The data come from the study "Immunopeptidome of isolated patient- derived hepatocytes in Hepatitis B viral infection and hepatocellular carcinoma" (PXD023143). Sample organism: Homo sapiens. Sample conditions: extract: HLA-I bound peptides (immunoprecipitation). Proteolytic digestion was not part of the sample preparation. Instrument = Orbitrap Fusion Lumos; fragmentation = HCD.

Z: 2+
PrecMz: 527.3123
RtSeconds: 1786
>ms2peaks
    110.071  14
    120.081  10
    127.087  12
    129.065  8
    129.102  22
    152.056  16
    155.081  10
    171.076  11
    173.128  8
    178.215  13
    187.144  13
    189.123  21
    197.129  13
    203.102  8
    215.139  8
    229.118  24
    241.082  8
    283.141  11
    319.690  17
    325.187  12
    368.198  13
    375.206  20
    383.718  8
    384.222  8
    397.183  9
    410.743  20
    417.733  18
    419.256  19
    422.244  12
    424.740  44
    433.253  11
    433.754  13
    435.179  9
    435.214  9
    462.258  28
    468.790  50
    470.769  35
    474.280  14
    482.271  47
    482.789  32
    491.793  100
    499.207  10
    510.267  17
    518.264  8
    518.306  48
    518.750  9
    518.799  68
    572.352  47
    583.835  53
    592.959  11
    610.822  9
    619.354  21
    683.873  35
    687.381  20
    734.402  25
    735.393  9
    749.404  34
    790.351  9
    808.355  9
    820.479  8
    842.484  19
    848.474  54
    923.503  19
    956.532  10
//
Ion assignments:
189.123: y2
572.352: y5
687.381: y6
422.244: y7^2
470.769: y8^2
482.271: b4
319.690: b5^2
383.718: b6^2
433.253: b7^2
482.789: b8^2
923.503: y8-17
462.258: y8-17^2
749.404: b6-17
375.206: b6-17^2
848.474: b7-17
424.740: b7-17^2
518.306: p-18^2
518.799: p-17^2
First choice: LPRDRQVVA
Match probability: 99%
Elemental formula: C45H80N16O13 | Precursor error: +0.9 ppm | Bonds covered: 8 of 8 | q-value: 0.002 | Precursor neutral mass: 1052.610 Da | Order not shown by the fragments: none